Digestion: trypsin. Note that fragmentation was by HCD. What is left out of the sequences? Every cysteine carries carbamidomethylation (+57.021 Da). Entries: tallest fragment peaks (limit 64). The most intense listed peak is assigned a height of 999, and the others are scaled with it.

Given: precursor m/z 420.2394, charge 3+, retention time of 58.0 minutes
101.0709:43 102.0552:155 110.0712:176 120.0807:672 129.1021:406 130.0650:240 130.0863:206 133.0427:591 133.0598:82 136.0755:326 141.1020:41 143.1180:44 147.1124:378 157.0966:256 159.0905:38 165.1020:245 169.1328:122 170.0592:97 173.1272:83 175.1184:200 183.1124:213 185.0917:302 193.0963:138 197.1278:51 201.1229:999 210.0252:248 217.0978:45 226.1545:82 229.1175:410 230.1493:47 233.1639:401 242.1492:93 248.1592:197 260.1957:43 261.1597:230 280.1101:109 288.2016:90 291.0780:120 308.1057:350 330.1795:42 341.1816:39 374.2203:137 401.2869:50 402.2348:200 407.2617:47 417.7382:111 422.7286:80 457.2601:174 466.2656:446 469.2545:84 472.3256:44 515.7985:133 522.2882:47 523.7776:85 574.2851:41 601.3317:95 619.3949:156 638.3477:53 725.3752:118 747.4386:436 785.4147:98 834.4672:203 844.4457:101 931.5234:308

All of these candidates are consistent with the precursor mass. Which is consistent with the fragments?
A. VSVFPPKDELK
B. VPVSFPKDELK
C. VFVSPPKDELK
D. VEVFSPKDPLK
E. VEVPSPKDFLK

E
The number of matched b and y ions is 2 for A, 3 for B, 3 for C, 6 for D and 12 for E.

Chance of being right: 99%
Peak labels: 201.1229 [a_2], 120.0807 [immonium F], 466.2656 [y_8^2], 747.4386 [y_6], 229.1175 [b_2], 129.1021 [y_1-H2O], 147.1124 [y_1], 931.5234 [y_8], 130.0863 [y_1-NH3], 834.4672 [y_7], 457.2601 [y_8-H2O^2], 102.0552 [immonium E], 374.2203 [y_6^2], 515.7985 [y_9^2], 417.7382 [y_7^2], 601.3317 [internal PKDFL], 522.2882 [y_4], 407.2617 [y_3], 260.1957 [y_2], 341.1816 [internal PKD]